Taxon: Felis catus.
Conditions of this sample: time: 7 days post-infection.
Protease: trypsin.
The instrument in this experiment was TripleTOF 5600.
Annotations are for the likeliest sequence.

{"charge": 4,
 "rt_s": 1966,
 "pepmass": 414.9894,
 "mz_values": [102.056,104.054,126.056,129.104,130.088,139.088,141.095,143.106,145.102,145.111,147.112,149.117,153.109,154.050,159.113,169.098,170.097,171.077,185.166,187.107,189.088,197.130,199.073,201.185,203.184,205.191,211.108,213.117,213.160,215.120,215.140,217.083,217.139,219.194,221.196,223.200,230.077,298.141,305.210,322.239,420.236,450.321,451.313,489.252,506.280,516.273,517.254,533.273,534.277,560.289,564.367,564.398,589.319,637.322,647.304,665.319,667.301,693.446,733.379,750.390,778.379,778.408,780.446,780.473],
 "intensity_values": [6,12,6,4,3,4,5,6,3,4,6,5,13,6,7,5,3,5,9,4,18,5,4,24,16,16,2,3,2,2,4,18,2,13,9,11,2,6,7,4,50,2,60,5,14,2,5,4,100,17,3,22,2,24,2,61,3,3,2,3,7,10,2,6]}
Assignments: 451.313 y1 +K(+304.21); 564.398 y2 +L; 693.446 y3 +E; 780.473 y4 +S; 420.236 b1 +(+304.21)-D; 534.277 b2 +N; 665.319 b3 +M; 778.408 b4 +L; 516.273 b2-18; 517.254 b2-17; 647.304 b3-18; 506.280 a2; 637.322 a3; 159.113 int. VS-28; 169.098 int. VS-18; 185.166 int. LV-28; 187.107 int. VS; 213.160 int. LV; 104.054 immonium M; 305.210 intact tag
Ranking:
1) (+304.21)-DNMLVSELK(+304.21) [firm, 99%]
PTMs: an iTRAQ 8-plex tag on the N-terminus and an iTRAQ 8-plex tag on K9; Elemental formula: C58[13C]14H125N17[15N]2O22S; Mass error: -5.6 ppm; Share of listed intensity explained: 59%; Cleavages seen: 8 of 8; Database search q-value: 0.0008; Organism: Felis catus; Measured neutral mass: 1655.928 Da; Order not shown by the fragments: none